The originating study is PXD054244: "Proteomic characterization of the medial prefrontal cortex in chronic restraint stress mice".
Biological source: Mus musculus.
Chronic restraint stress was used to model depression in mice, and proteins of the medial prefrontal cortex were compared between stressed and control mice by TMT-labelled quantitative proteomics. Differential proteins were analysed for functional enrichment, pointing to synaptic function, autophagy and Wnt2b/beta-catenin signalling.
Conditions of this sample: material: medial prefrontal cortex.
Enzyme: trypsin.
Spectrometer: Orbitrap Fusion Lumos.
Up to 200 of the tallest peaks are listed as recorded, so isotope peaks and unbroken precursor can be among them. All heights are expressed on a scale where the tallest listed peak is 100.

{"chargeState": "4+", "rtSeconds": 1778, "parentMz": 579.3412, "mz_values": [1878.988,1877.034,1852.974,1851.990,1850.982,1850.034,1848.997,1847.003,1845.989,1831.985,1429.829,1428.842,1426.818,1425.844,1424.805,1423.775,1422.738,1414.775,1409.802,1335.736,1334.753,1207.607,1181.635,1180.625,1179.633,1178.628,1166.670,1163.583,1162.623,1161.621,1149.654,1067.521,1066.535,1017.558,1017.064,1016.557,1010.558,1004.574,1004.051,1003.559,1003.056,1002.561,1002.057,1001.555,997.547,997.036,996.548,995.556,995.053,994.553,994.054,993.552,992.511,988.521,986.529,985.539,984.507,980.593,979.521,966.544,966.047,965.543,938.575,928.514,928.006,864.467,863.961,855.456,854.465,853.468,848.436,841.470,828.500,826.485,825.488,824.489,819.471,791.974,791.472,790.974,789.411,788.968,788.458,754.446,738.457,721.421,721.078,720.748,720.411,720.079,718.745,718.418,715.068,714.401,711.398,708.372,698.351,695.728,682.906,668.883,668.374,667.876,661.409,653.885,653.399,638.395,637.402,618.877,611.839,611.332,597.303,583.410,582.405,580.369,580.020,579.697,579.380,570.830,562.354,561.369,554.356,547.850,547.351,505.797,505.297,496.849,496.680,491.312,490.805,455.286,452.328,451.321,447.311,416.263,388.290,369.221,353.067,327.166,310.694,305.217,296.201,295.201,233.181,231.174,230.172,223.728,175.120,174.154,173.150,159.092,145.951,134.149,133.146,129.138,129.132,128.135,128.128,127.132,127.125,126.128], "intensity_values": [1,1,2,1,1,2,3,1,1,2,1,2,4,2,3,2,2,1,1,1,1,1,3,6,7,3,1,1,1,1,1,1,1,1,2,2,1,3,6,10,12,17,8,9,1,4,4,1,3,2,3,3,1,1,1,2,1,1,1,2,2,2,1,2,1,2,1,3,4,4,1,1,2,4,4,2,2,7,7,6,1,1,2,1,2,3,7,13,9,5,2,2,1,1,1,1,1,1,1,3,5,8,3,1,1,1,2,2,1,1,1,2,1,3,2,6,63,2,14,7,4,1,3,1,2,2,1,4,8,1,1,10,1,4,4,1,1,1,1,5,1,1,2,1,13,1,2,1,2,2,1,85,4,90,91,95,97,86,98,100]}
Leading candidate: [TMTpro]-K[TMTpro]AGDLPDRDTWK[TMTpro]
P(correct): 0.99
Mods: a TMTpro tag on the N-terminus, a TMTpro tag on K1 and a TMTpro tag on K12
Formula: C85[13C]21H171N21[15N]6O29
Error: +4.1 ppm
Bond coverage: 8 of 11
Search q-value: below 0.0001
Fragment assignments: 126.128 reporter ion, 127.125 reporter ion, 127.132 reporter ion, 128.128 reporter ion, 128.135 reporter ion, 129.132 reporter ion, 129.138 reporter ion, 133.146 reporter ion, 134.149 reporter ion, 159.092 W immonium, 305.217 tag ion, 310.694 y2-NH3 2+, 451.321 y1, 452.328 y1 isotope, 490.805 b4 2+, 505.297 y5 2+, 505.797 y5 2+ isotope, 547.351 b5 2+, 547.850 b5 2+ isotope, 611.332 y7 2+, 611.839 y7 2+ isotope, 637.402 y2, 653.399 b7 2+, 667.876 y8 2+, 668.374 y8 2+ isotope, 738.457 y3, 789.411 y11 2+, 853.468 y4, 854.465 y4 isotope, 980.593 b4, 1334.753 y8, 1845.989 b11-H2O, 1847.003 b11-H2O isotope